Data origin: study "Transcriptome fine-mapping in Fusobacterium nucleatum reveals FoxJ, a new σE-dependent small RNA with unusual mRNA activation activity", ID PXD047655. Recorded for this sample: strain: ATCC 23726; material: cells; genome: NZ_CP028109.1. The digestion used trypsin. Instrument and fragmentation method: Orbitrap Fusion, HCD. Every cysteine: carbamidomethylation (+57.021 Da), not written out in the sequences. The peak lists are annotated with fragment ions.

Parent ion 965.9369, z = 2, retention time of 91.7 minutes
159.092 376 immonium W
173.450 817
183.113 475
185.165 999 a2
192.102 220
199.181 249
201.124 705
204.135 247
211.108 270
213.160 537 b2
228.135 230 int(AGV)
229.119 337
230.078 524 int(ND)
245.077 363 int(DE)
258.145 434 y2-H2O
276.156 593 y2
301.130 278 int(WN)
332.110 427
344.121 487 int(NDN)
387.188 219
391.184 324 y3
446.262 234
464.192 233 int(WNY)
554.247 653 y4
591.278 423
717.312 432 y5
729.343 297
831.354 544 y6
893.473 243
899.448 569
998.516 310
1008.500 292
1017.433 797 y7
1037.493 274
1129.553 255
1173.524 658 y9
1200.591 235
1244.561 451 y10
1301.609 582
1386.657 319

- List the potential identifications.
  IVNDNMAGVWNYYDEK - 99%

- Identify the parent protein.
  MORN repeat protein (HMPREF0397_1469, D5RE34), residues 111 to 126.

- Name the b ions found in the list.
  b2.

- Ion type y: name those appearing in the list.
  y2, y3, y4, y5, y6, y7, y9 and y10.